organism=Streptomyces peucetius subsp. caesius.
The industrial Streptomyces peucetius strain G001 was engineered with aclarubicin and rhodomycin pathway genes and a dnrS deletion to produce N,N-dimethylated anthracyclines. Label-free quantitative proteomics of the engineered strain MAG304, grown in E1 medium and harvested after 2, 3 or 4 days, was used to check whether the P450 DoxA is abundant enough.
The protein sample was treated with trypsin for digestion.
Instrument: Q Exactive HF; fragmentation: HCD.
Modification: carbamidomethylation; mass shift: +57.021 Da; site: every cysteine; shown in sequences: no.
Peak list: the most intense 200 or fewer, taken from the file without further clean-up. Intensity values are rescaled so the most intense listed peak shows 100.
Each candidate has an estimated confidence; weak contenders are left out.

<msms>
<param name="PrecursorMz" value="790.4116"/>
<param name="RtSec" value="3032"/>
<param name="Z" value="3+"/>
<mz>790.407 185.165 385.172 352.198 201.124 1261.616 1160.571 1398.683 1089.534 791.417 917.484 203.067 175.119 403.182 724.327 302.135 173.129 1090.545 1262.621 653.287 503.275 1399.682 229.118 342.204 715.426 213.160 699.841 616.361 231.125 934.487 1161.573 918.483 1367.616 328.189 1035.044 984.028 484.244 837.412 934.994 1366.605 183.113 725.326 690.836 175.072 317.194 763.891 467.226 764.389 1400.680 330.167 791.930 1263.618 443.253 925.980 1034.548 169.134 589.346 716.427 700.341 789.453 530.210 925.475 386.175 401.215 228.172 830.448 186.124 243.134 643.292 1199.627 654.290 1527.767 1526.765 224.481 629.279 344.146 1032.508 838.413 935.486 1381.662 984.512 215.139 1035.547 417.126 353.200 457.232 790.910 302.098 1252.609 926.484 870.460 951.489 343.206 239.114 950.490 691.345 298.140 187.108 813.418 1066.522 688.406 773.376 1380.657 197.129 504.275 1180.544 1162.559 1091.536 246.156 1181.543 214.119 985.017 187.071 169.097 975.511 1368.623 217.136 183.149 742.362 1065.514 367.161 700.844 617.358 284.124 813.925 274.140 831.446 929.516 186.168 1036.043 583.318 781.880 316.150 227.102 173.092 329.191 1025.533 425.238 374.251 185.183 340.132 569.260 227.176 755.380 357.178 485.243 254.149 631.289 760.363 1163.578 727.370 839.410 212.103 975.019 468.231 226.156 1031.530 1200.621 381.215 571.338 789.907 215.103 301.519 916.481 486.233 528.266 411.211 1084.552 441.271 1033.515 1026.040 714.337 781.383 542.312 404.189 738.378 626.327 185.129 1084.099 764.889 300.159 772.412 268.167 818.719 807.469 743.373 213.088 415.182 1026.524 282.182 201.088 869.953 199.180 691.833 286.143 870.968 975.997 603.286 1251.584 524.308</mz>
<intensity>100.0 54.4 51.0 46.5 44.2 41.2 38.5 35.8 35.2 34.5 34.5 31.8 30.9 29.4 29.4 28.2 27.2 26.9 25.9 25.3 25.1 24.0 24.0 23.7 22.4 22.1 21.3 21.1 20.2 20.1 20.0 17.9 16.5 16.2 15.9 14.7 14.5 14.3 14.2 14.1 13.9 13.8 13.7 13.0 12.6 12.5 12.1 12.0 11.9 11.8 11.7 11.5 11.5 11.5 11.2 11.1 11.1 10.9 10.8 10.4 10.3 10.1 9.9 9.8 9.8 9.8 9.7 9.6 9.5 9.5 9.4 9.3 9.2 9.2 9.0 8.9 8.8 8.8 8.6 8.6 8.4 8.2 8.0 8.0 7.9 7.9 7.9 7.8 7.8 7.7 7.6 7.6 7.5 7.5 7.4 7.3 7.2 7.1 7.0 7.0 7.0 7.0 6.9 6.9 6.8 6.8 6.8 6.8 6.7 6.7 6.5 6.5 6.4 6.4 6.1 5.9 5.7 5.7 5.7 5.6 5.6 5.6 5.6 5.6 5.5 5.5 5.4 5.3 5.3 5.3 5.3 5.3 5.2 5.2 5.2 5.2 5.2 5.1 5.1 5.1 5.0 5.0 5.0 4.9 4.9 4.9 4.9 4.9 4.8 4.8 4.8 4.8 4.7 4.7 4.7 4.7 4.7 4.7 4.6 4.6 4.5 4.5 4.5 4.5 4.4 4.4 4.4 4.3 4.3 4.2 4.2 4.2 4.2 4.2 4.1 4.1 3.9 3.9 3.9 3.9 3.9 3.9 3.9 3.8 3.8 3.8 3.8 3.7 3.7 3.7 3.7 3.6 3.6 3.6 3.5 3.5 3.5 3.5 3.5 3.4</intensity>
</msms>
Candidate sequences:
1. SDVTVELVKHTAGDSDVLWAAR [0.99]
Modified residues: none; Formula: C103H165N29O35; Error: +4.5 ppm; Backbone bonds with an ion: 20 of 21; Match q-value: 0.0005; Observed mass: 2368.213 Da; Residues the ladder does not order: S1-D2
Peaks accounted for: 173.09 internal TA; 173.13 internal VT-CO; 175.07 a2; 175.12 y1; 183.11 internal VT-H2O; 185.17 internal LV-CO; 186.17 internal LV-CO isotope; 187.11 internal DV-CO; 201.12 internal VT; 203.07 b2; 213.16 internal LV; 215.10 internal DV; 215.14 internal EL-CO; 228.17 internal VK; 229.12 internal VE; 239.11 internal HT; 243.13 internal EL; 246.16 y2; 274.14 a3; 284.12 b3-H2O; 298.14 internal DVT-H2O; 302.14 b3; 316.15 internal DVT; 317.19 y3; 328.19 internal DVL; 329.19 internal DVL isotope; 330.17 internal TVE; 342.20 internal VEL; 343.21 internal VEL isotope; 385.17 b4-H2O; 386.18 b4-H2O isotope; 403.18 b4; 404.19 b4 isotope; 441.27 internal VELV; 443.25 internal TVEL; 484.24 b5-H2O; 503.28 y4; 504.28 y4 isotope; 616.36 y5; 631.29 b6; 690.84 y13-H2O^2; 699.84 y13^2; 700.34 y13^2 isotope; 700.84 y13^2 2nd isotope; 715.43 y6; 716.43 y6 isotope; 755.38 y14-NH3^2; 763.89 y14^2; 764.39 y14^2 isotope; 764.89 y14^2 2nd isotope; 790.41 parent^3; 813.42 y15^2; 813.93 y15^2 isotope; 830.45 y7; 831.45 y7 isotope; 917.48 y8; 918.48 y8 isotope; 934.49 y17^2; 934.99 y17^2 isotope; 975.02 y18-H2O^2; 984.03 y18^2; 1025.53 y19-H2O^2; 1026.04 y19-H2O^2 isotope; 1032.51 y9; 1033.52 y9 isotope; 1034.55 y19^2; 1035.04 y19^2 isotope; 1035.55 y19^2 2nd isotope; 1036.04 y19^2 3rd isotope; 1089.53 y10; 1090.55 y10 isotope; 1160.57 y11; 1161.57 y11 isotope; 1261.62 y12; 1262.62 y12 isotope; 1263.62 y12 2nd isotope; 1380.66 y13-H2O; 1381.66 y13-NH3; 1398.68 y13; 1399.68 y13 isotope; 1400.68 y13 2nd isotope; 1526.77 y14; 1527.77 y14 isotope